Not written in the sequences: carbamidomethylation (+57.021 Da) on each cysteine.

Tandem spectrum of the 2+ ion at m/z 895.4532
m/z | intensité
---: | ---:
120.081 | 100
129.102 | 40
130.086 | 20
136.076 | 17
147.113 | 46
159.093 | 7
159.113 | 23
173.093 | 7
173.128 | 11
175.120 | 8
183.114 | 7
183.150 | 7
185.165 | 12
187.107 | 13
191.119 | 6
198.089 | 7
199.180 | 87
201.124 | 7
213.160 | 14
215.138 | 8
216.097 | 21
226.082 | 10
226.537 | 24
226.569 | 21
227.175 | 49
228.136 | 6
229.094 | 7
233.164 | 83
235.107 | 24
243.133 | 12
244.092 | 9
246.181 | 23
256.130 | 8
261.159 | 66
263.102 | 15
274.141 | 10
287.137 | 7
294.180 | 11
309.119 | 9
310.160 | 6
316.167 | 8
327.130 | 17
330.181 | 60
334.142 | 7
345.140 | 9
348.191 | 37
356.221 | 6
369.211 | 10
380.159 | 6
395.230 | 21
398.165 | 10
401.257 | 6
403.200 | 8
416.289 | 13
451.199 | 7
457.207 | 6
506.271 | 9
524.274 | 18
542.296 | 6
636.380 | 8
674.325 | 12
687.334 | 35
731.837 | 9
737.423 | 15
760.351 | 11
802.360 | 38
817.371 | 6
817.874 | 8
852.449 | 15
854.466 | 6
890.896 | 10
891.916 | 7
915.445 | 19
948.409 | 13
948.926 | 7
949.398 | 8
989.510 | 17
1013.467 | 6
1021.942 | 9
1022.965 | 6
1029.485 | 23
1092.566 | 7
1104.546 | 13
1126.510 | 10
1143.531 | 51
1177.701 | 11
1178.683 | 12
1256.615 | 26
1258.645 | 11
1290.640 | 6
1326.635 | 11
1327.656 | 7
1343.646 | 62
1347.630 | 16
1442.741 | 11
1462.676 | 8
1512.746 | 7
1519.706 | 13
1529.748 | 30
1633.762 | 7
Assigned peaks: y1 +K at 147.113 | y2 +F at 294.180 | y3 +T at 395.230 | y4 +E at 524.274 | y5 +Y at 687.334 | y6 +D at 802.360 | y7 +I at 915.445 | y8 +N at 1029.485 | y9 +N at 1143.531 | y10 +L at 1256.615 | y11 +S at 1343.646 | y13 +SV at 1529.748 | b2 +IF at 261.159 | b3 +S at 348.191 | y1-H2O at 129.102 | y1-NH3 at 130.086 | y9-NH3 at 1126.510 | b3-H2O at 330.181 | a2 at 233.164 | internal SV-CO at 159.113 | internal SL-CO at 173.128 | internal SL-H2O at 183.114 | internal SV at 187.107 | internal SL at 201.124 | internal LN at 228.136 | internal NN at 229.094 | internal FS at 235.107 | internal SVS-H2O at 256.130 | internal SVS at 274.141 | internal NNID at 457.207 | immonium F at 120.081 | immonium Y at 136.076
Interpretation: IFSVSLNNIDYETFK
Conf.: 99%
Could also be: none found
Mass error: -0.9 ppm
Share of listed intensity explained: 54%
Bond coverage: 13 of 14
Protein: Type II secretory pathway, component PulD (Ferpe_1676, H9UDZ1)
Residues: 979-993
Organism: Fervidobacterium pennivorans
Precursor neutral mass: 1788.892 Da
Stretches of unproven order: I1-F2

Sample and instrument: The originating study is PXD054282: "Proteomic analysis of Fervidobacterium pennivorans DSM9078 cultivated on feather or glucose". Organism: Fervidobacterium pennivorans DSM 9078. Conditions of this sample: strain: DSM 9078; genome: CP003260. The protease here was trypsin. Instrument used: Orbitrap Exploris 480.